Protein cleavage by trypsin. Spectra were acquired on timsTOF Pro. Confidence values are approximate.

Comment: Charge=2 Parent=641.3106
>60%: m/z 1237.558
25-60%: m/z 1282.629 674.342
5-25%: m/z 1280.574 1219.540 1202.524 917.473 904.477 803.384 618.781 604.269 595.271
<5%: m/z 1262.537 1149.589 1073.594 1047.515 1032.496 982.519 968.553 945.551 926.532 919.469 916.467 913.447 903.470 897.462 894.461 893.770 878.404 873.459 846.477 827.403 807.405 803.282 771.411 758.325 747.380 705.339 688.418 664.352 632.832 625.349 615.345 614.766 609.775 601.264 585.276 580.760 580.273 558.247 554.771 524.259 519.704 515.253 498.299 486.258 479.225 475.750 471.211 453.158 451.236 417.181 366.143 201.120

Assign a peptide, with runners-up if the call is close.
AYMLEPDTSVR [0.98]

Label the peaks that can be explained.
674.342 (y6), 803.384 (y7), 916.467 (y8), 1047.515 (y9), 524.259 (y9^2), 366.143 (b3), 479.225 (b4), 705.339 (b6), 515.253 (y9-18^2), 451.236 (a4)

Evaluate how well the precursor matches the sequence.
The error is -0.3 ppm, given a calculated m/z of 641.3108.

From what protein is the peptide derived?
AB hydrolase-1 domain-containing protein (PDIGIT_LOCUS14587, A0A9W4XUR5), residues 117 to 127.